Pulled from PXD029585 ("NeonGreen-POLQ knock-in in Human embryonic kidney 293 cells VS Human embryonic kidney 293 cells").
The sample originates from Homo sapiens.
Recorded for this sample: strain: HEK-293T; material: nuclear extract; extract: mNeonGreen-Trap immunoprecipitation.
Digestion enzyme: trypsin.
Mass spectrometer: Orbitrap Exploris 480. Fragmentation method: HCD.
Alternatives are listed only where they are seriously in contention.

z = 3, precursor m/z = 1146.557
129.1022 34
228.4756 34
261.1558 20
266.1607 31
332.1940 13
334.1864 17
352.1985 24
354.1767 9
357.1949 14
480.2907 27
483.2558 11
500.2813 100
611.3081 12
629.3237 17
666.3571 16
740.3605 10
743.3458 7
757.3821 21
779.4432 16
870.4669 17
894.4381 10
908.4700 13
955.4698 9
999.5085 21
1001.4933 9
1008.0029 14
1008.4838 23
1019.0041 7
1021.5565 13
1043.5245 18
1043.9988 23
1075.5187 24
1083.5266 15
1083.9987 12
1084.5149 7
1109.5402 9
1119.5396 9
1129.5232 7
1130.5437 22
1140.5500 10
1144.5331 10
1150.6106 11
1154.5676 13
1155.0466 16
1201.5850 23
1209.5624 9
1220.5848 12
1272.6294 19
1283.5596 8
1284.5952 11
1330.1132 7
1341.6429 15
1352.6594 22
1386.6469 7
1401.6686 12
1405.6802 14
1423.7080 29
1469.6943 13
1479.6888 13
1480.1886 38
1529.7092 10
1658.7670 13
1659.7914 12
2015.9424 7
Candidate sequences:
  ITHKGEIEIESDAPMKEQEAAMEIQEPAANK (confidence 99%)
Elemental formula: C145H237N39O53S2; Bonds covered: 22 of 30; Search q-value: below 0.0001; From protein: PHD finger protein 3 (PHF3, Q92576); Measured neutral mass: 3436.649 Da
Fragment matches:
  129.1022 y1-H2O
  261.1558 y2
  266.1607 int. HK
  332.1940 y3
  334.1864 b3-H2O
  352.1985 b3
  354.1767 int. PAAN
  357.1949 int. PMK
  480.2907 b4
  483.2558 y5-NH3
  500.2813 y5
  611.3081 y6-H2O
  629.3237 y6
  666.3571 b6
  740.3605 y7-NH3
  757.3821 y7
  779.4432 b7
  870.4669 y8
  908.4700 b8
  999.5085 y9
  1019.0041 b18²⁺
  1021.5565 b9
  1083.5266 b19²⁺
  1130.5437 y10
  1140.5500 prec-H2O³⁺
  1144.5331 y21²⁺
  1150.6106 b10
  1154.5676 b21²⁺
  1201.5850 y11
  1272.6294 y12
  1284.5952 b23²⁺
  1330.1132 y24²⁺
  1352.6594 b12
  1386.6469 y25²⁺
  1401.6686 y13
  1405.6802 b13-H2O
  1423.7080 b13
  1469.6943 b26²⁺
  1479.6888 y27²⁺
  1480.1886 y27²⁺ 13C
  1529.7092 y14
  1658.7670 y15